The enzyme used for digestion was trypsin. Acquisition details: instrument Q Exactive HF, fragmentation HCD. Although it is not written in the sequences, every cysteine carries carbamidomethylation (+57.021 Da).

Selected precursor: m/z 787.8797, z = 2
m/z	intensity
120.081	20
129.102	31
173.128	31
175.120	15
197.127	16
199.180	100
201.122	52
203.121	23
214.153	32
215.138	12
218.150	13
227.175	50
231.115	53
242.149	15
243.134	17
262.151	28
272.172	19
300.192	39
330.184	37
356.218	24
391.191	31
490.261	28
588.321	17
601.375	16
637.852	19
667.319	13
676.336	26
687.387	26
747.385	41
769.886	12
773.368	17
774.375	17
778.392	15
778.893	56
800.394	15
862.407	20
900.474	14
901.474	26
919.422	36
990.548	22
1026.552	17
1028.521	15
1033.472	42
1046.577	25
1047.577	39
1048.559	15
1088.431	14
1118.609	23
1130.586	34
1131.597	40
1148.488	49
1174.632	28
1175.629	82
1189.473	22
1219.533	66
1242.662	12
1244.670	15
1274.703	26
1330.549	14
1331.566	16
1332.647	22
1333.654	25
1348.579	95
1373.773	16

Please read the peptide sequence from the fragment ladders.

A precursor at m/z 787.8797 with charge 2+ means a neutral mass of 1573.745 Da.

y series, reading in from the C-terminus, initial value water plus a proton (19.018):
y1 175.120: +156.102 = R
y2 262.151: +87.031 = S
y3 391.191: +129.040 = E
y4 490.261: +99.070 = V
y5 676.336: +186.075 = W
y6 747.385: +71.049 = A
y7 862.407: +115.022 = D
y8 919.422: +57.015 = G
y9 1033.472: +114.050 = N
y10 1148.488: +115.016 = D
y11 1219.533: +71.045 = A
y12 1348.579: +129.046 = E
Last y ion to whole peptide (MH+): 226.17 = possibly L/I + L/I

b ions in order from the N-terminus, measured from a proton (1.007):
b2 227.175: +226.168 = possibly L/I + L/I
b3 356.218: +129.043 = E

These singly charged ions give only part of the sequence: <226.168>EADNGDAWVESR.

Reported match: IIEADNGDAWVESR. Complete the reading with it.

The gap of 226.168 is II, calculated 226.168.
Whole peptide: calculated 1573.737 Da, measured 1573.745.

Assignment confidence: very high, 99%
Peaks accounted for: y1 = 175.12 | a2 = 199.18 | b2 = 227.18 | y2 = 262.15 | b3 = 356.22 | y3 = 391.19 | y4 = 490.26 | y5 = 676.34 | y6 = 747.39 | y7 = 862.41 | y8 = 919.42 | y9 = 1033.47 | y10 = 1148.49 | y11 = 1219.53 | y12-H2O = 1330.55 | y12-NH3 = 1331.57 | y12 = 1348.58